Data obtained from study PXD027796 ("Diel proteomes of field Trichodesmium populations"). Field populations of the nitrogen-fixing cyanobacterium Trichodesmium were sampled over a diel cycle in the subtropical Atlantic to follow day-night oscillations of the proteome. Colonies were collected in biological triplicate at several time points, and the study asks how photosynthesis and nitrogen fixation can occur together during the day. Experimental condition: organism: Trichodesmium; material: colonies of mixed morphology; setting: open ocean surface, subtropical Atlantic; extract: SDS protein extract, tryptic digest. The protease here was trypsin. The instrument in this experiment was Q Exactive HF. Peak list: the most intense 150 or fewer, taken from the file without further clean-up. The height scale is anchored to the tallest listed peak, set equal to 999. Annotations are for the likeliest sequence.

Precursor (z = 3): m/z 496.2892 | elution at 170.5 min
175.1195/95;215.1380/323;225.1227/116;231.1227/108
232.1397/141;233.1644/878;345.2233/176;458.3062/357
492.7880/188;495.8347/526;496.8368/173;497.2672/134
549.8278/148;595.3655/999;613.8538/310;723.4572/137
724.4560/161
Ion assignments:
175.1195 y1 +R
232.1397 y2 +G
345.2233 y3 +L
458.3062 y4 +L
595.3655 y5 +H
723.4572 y6 +K
492.7880 y8²⁺ +NF
613.8538 y10²⁺ +EL
233.1644 a2
Top candidate: FIELNFKHLLGR 0.99
Modified residues: none
Precursor error: +0.1 ppm
Explained intensity: 66%
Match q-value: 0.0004
Measured neutral mass: 1485.846 Da
Order not shown by the fragments: F1-I2, E3-L4, N5-F6